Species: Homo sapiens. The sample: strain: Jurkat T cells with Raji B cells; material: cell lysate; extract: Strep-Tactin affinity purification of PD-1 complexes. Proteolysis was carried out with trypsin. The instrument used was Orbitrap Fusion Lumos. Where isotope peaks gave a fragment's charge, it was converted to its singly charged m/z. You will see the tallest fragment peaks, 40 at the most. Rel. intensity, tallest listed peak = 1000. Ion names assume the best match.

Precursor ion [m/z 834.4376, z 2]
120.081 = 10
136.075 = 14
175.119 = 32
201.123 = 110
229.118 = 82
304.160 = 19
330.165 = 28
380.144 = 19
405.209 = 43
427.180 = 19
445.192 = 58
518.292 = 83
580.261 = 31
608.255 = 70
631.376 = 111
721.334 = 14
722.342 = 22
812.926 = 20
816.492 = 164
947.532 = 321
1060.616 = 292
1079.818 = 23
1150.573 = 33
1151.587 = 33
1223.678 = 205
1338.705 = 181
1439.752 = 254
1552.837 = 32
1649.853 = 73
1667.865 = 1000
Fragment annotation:
ion	m/z
parent+	1667.865
y7+	947.532
y8+	1060.616
y11+	1439.752
y9+	1223.678
y10+	1338.705
y6+	816.492
y5+	631.376
a2+	201.123
y4+	518.292
b2+	229.118
b5+	608.255
b4+	445.192
y3+	405.209
b9+	1150.573
y1+	175.119
y12+	1552.837
a5+	580.261
b3+	330.165
y2+	304.160
internal TDY	380.144
b4-H2O+	427.180
Y immonium	136.075
b6+	721.334
Top hit: DLTDYLMK(cam)ILTER [90%]
Elemental formula: C73H122N18O24S | Monoisotopic mass: 1666.8600 Da | Intensity explained: 95% | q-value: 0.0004